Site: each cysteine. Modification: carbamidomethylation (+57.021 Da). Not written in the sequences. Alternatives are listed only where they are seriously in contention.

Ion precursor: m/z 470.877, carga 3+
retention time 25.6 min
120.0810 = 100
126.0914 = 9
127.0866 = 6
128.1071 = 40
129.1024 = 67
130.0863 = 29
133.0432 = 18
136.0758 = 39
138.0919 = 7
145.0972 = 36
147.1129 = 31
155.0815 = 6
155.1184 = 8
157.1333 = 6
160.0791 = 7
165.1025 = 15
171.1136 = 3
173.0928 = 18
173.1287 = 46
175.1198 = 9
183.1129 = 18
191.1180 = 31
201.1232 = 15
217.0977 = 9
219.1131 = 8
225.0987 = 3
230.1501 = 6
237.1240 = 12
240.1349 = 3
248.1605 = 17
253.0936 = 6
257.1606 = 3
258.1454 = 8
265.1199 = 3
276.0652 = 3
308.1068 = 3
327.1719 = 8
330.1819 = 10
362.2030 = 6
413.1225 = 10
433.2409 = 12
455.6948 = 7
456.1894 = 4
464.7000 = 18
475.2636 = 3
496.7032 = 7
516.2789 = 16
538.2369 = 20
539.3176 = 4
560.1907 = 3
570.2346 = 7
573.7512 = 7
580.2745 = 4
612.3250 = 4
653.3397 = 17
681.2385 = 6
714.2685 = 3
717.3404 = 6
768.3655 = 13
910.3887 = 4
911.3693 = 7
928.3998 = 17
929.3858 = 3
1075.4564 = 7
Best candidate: VTAFCDHM(ox)ANTK (prob. 99%)
Explained intensity: 60%
Measured neutral mass: 1409.609 Da
Residues whose order the peaks leave open: V1-T2, C5-D6
Assigned peaks: 147.1129 is y1; 248.1605 is y2; 362.2030 is y3; 433.2409 is y4; 580.2745 is y5; 717.3404 is y6; 496.7032 is y8++; 570.2346 is y9++; 201.1232 is b2; 129.1024 is y1-H2O; 130.0863 is y1-NH3; 230.1501 is y2-H2O; 173.0928 is y3-NH3++; 516.2789 is y5-CH4SO; 653.3397 is y6-CH4SO; 768.3655 is y7-CH4SO; 928.3998 is y8-CH4SO; 464.7000 is y8-CH4SO++; 1075.4564 is y9-CH4SO; 538.2369 is y9-CH4SO++; 183.1129 is b2-H2O; 173.1287 is a2; 413.1225 is int(CDH); 560.1907 is int(FCDH); 120.0810 is F immonium; 133.0432 is C(cam) immonium

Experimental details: Digestion enzyme: trypsin. For these measurements the instrument was Q Exactive and fragmentation was done by HCD.